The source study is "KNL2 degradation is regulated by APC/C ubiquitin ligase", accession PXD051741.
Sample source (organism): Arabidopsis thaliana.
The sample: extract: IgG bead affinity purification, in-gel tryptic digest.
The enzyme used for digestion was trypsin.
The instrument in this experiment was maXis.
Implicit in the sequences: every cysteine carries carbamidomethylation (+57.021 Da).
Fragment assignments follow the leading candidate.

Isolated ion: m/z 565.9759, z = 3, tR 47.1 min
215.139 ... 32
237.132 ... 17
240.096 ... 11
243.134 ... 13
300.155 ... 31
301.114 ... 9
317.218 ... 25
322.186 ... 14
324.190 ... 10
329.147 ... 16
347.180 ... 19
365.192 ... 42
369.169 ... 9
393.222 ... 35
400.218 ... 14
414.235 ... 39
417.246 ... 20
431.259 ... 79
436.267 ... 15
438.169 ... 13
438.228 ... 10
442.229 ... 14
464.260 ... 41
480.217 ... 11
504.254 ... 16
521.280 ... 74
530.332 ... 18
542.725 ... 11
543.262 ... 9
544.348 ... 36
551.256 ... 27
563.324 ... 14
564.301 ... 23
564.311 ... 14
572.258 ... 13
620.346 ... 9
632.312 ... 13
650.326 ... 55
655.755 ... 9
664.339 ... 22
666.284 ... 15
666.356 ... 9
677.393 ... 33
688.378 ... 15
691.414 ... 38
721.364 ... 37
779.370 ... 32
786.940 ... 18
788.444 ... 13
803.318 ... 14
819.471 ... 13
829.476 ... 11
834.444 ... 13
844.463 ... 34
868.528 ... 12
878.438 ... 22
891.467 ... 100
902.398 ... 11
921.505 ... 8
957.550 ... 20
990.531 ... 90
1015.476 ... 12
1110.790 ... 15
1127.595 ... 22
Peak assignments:
mz,ion
322.186,y2+ +FR
393.222,y3+ +A
521.280,y4+ +Q
650.326,y5+ +E
721.364,y6+ +A
834.444,y7+ +L
891.467,y8+ +G
990.531,y9+ +V
1127.595,y10+ +H
564.301,y10++
243.134,b2+ +EI
504.254,y4-NH3+
632.312,y5-H2O+
324.190,b3-H2O+
688.378,b6-H2O+
844.463,b8-H2O+
957.550,b9-H2O+
215.139,a2+
329.147,internal AEQ
365.192,internal NIH
442.229,internal LAEQ
464.260,internal VNIH
Top hit: EIVNIHVGLAEQAFR
Posterior probability: 0.99
Mods: none
Molecular formula: C76H122N22O22
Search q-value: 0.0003
Observed mass: 1694.906 Da